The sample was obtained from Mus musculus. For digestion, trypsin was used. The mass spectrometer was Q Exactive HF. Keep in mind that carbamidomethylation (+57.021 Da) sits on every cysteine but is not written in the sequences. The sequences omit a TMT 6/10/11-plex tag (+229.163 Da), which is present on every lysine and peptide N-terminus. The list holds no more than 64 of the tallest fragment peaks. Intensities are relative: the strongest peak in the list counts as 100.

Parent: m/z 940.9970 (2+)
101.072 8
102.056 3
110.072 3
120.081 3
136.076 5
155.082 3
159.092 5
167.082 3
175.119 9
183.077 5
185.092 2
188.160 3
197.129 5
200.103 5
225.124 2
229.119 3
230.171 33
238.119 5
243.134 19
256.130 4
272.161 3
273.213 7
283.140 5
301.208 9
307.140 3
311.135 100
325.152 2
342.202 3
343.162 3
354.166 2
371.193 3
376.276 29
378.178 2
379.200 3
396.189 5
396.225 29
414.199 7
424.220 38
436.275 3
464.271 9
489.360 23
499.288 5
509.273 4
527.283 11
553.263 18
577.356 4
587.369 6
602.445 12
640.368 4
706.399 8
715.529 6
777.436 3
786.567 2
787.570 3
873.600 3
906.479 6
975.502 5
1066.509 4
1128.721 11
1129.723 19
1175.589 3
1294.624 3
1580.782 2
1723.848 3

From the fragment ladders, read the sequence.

Taking the precursor at m/z 940.9970 with its charge of 2+, we get a neutral mass of 1879.979 Da.

Take water plus a proton (19.018) as the start and read the y series from the C-terminus:
y1 175.119: +156.101 = R
y? 587.369: +412.250 = an open gap
y? 975.502: +388.133 = an open gap
y? 1175.589: +200.087 = a gap, perhaps A + E
y? 1580.782: +405.193 = an open gap
From the final y ion to the full peptide (MH+): 300.20 = A with the terminal +229.16

b ions, from the N-terminus, starting at a proton (1.007):
b1 301.208: +300.201 = A with the terminal +229.16
b2 464.271: +163.063 = Y
b3 577.356: +113.085 = L/I
b4 706.399: +129.043 = E
b5 777.436: +71.037 = A
b6 906.479: +129.043 = E
b7 1066.509: +160.030 = C(+57.02)
b9 1294.624: +228.115 = a gap, perhaps D + L/I, or E + V

The steps fix AYLEAEC[228.115 Da][412.250 Da]R, where a mass stands for residues that they leave open. Any L could be I.

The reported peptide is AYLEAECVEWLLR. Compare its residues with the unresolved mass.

228.115: VE, 228.111 by calculation
412.250: WLL, 412.247 by calculation
Whole peptide: calculated 1879.971 Da, measured 1879.979.

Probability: 99%
Peak annotations: 175.12 y1 +R; 587.37 y4 +WLL; 975.50 y7 +CVE; 1175.59 y9 +AE; 1580.78 y12 +YLE; 301.21 b1 +A; 464.27 b2 +Y; 577.36 b3 +L; 706.40 b4 +E; 777.44 b5 +A; 906.48 b6 +E; 1066.51 b7 +C; 1294.62 b9 +VE; 273.21 a1; 436.28 a2; 102.06 immonium E; 136.08 immonium Y; 159.09 immonium W; 230.17 cleaved tag